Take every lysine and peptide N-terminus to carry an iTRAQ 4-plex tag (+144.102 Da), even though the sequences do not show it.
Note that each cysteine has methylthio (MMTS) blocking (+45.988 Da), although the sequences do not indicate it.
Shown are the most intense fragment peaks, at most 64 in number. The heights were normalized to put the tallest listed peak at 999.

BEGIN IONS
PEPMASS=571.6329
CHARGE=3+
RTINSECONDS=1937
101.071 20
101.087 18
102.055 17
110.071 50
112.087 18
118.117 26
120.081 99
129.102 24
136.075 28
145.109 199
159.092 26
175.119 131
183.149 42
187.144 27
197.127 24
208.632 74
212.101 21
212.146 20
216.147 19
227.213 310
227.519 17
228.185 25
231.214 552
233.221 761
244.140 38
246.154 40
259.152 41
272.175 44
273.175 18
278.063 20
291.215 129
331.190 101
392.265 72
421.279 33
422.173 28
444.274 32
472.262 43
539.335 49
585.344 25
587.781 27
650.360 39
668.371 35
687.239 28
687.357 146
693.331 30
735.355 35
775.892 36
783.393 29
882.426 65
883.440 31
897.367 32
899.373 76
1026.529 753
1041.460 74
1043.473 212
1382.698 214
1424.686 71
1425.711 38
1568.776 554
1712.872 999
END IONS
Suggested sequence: WIQDSRDEFTK
Conf.: high
Chemical formula: C71[13C]6H117N19[15N]2O23 | Intensity explained: 44% | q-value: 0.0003 | Neutral mass: 1711.877 Da
Ions assigned: 101.071 -> Imm-Q; 102.055 -> Imm-E; 112.087 -> Imm-R-NH3; 120.081 -> Imm-F; 145.109 -> cleaved tag; 159.092 -> Imm-W; 291.215 -> y1; 331.190 -> b1; 392.265 -> y2; 444.274 -> b2; 539.335 -> y3; 587.781 -> b8++; 650.360 -> y4-H2O; 668.371 -> y4; 687.357 -> b4; 783.393 -> y5; 1026.529 -> y7; 1382.698 -> y10; 1712.872 -> precursor

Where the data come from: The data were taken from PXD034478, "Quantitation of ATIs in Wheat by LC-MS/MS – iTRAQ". The study covers Triticum aestivum and Triticum turgidum subsp. durum. Sample conditions: material: wholemeal flour (grain); extract: total extractable protein (50% 1-propanol, Tris-HCl, DTT), tryptic peptides; itraq mix: control cultivar (114, 116) and ATI-silenced line (115, 117). Proteins were proteolysed with trypsin. The spectra were recorded on Q Exactive HF.